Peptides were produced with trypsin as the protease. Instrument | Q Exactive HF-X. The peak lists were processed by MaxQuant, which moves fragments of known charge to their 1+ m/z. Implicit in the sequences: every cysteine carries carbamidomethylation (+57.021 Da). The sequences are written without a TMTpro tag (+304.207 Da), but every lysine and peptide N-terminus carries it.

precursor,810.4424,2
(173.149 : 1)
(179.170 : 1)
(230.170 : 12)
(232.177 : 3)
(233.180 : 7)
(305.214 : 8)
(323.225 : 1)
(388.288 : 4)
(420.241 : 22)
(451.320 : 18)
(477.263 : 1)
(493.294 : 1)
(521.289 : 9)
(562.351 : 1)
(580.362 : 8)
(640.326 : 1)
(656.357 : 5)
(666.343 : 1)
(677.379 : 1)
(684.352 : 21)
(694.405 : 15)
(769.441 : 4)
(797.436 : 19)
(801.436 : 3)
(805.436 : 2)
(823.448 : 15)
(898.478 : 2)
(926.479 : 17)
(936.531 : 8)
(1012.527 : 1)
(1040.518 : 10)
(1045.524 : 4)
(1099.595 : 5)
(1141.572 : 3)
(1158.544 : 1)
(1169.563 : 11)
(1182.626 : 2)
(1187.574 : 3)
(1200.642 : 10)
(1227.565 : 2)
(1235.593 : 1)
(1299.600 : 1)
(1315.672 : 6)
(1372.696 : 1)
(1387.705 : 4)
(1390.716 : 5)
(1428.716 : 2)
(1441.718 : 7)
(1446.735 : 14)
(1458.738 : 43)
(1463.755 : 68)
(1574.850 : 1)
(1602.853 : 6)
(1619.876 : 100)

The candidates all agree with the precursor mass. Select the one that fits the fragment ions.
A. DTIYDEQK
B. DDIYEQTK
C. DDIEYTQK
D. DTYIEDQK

The answer is D, DTYIEDQK.

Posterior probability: 99%
Fragment assignments:
mz,ion
305.214,whole tag
420.241,b1
451.320,y1
493.294,a2
521.289,b2
562.351,y2-17
656.357,a3
666.343,b3-18
677.379,y3-17
684.352,b3
694.405,y3
769.441,a4
797.436,b4
801.436,precursor-18^2
805.436,y4-18
823.448,y4
898.478,a5
926.479,b5
936.531,y5
1099.595,y6
1141.572,a7
1169.563,b7
1182.626,y7-18
1200.642,y7
1619.876,precursor